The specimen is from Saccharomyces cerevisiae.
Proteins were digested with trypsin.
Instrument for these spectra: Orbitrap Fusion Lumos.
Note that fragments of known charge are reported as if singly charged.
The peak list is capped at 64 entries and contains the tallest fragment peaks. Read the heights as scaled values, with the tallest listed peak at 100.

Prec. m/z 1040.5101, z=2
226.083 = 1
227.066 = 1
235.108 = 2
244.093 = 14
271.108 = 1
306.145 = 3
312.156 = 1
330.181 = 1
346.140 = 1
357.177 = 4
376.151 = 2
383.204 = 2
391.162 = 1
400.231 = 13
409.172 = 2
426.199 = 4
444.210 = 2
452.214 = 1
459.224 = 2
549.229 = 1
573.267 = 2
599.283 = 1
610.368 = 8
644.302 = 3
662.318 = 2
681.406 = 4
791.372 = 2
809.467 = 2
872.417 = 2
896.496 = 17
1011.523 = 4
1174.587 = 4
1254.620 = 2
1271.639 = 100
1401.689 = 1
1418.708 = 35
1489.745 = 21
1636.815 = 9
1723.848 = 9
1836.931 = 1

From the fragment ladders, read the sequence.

Precursor m/z = 1040.5101, charge = 2+, neutral mass = 2079.006 Da.

The y series goes from the C-terminus, and its starting value is water plus a proton (19.018):
y(n) 400.231: +381.213 = residues not identified by this step
y(n) 610.368: +210.137 = possibly L/I + P
y(n) 681.406: +71.038 = A
y(n) 809.467: +128.061 = Q
y(n) 896.496: +87.029 = S
y(n) 1011.523: +115.027 = D
y(n) 1174.587: +163.064 = Y
y(n) 1271.639: +97.052 = P
y(n) 1418.708: +147.069 = F
y(n) 1489.745: +71.037 = A
y(n) 1636.815: +147.070 = F
y(n) 1723.848: +87.033 = S
y(n) 1836.931: +113.083 = L/I
Intact peptide (MH+) less the final y ion: 243.08 = possibly D + Q, or E + N, or G + W

The b ions, taken from the N-terminus, build up from a proton (1.007):
b2 244.093: +243.086 = possibly D + Q, or E + N, or G + W
b3 357.177: +113.084 = L/I
b4 444.210: +87.033 = S
b6 662.318: +218.108 = possibly A + F

The steps fix {243.086}LSFAFPYDSQA{210.137}{381.213}, where a mass stands for residues that they leave open. Each L may be isoleucine.

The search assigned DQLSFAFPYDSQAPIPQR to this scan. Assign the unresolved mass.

243.086 = DQ (calculated 243.086)
210.137 = PI (calculated 210.137)
381.213 = PQR (calculated 381.212)
Whole peptide: calculated 2079.006 Da, measured 2079.006.

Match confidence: secure
Annotation: 1271.639 -> y11, 1418.708 -> y12, 1489.745 -> y13, 896.496 -> y8, 244.093 -> b2, 400.231 -> y3, 1723.848 -> y15, 1636.815 -> y14, 610.368 -> y5, 426.199 -> b4-H2O, 357.177 -> b3, 1011.523 -> y9, 1174.587 -> y10, 681.406 -> y6, 644.302 -> b6-H2O, 306.145 -> internal SFA, 1254.620 -> y11-NH3, 573.267 -> b5-H2O, 662.318 -> b6, 444.210 -> b4, 383.204 -> y3-NH3, 791.372 -> b7-H2O, 235.108 -> internal SF, 809.467 -> y7, 376.151 -> internal PYD, 227.066 -> b2-NH3, 1401.689 -> y12-NH3, 1836.931 -> y16, 226.083 -> b2-H2O